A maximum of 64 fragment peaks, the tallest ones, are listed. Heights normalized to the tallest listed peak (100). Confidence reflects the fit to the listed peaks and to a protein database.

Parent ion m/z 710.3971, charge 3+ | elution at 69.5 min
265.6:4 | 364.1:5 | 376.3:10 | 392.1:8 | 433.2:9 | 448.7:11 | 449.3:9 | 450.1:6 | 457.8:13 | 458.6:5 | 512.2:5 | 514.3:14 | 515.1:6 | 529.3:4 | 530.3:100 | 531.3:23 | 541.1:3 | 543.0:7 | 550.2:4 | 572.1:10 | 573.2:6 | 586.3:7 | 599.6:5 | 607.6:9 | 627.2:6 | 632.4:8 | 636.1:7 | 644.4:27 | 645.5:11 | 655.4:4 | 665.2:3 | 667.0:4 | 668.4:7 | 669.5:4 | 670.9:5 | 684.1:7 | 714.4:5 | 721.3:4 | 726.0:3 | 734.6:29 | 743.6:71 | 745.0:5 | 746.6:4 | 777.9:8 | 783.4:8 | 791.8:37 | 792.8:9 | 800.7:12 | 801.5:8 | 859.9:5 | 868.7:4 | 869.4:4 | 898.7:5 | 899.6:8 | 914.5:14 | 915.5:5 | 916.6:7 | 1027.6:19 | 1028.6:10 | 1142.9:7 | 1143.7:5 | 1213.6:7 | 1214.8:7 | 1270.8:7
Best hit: [TMT6plex]-GWIQSLIDAGNTNPGK[TMT6plex]
Confidence: 0.99
Chemical formula: C89[13C]8H155N23[15N]2O28 | Calculated mass: 2128.1682 Da | Error: +0.6 ppm | Share of listed intensity explained: 67% | Source protein: Uncharacterized protein (PCAL00307_LOCUS13720, A0A7S4E9G6) | Residues: 261-276 | Precursor neutral mass: 2128.169 Da | Stretches of unproven order: G1-I3, S5-L6, N11-T12
Assigned peaks:
m/z 376.3: y1
m/z 433.2: y2
m/z 457.8: b6(2+)
m/z 514.3: b7(2+)
m/z 530.3: y3
m/z 531.3: y3 13C
m/z 572.1: b8(2+)
m/z 586.3: b3
m/z 607.6: b9(2+)
m/z 644.4: y4
m/z 645.5: y4 13C
m/z 714.4: b4
m/z 734.6: b12-18(2+)
m/z 743.6: b12(2+)
m/z 783.4: b5-18
m/z 791.8: b13-18(2+)
m/z 800.7: b13(2+)
m/z 914.5: b6
m/z 915.5: b6 13C
m/z 916.6: y7
m/z 1027.6: b7
m/z 1028.6: b7 13C
m/z 1213.6: b9
m/z 1270.8: b10

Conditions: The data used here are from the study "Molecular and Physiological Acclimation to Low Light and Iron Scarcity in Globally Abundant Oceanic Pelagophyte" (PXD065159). Organism of origin: Pelagomonas calceolata. The protein sample was treated with trypsin for digestion. Data were collected with CID fragmentation on LTQ Orbitrap Velos. Fragment tolerance: 0.5 m/z.